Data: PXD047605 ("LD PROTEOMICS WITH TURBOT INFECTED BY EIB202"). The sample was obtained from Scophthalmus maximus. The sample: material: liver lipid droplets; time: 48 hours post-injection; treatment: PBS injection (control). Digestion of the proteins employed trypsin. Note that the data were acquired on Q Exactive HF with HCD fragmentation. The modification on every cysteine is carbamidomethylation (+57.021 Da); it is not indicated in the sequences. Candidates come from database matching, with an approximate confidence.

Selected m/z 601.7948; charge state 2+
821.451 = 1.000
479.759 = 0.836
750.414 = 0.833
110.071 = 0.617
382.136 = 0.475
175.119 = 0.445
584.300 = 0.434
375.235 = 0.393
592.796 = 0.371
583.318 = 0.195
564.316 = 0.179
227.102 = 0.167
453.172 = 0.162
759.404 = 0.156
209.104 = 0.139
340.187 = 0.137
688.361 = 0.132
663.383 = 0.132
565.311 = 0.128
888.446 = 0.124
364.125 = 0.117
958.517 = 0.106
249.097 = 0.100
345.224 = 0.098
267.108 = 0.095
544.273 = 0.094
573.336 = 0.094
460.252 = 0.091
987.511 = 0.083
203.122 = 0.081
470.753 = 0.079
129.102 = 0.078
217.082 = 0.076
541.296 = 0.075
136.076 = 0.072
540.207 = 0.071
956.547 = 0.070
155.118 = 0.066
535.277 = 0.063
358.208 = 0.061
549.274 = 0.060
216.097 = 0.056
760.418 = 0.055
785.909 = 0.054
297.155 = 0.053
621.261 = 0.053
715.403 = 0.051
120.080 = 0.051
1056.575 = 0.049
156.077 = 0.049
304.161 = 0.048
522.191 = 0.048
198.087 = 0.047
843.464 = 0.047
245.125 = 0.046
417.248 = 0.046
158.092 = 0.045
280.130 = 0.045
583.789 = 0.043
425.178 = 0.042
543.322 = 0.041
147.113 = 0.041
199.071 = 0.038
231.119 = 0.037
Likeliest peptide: DEHASVFLER
How sure: near certain, 99%
Elemental formula: C52H79N15O18
Matched intensity: 59%
Bonds covered: 8 of 9
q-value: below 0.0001
Neutral mass: 1201.575 Da
Residues whose order the peaks leave open: D1-E2
Fragment annotation:
110.071  H immonium
120.080  F immonium
158.092  y1-NH3
175.119  y1
209.104  internal HA
217.082  a2
249.097  internal EH-H2O
267.108  internal EH
304.161  y2
364.125  b3-H2O
382.136  b3
417.248  y3
425.178  a4
453.172  b4
470.753  y8-H2O²⁺
479.759  y8²⁺
522.191  b5-H2O
535.277  y9-H2O²⁺
540.207  b5
564.316  y4
621.261  b6-H2O
663.383  y5
750.414  y6
821.451  y7
958.517  y8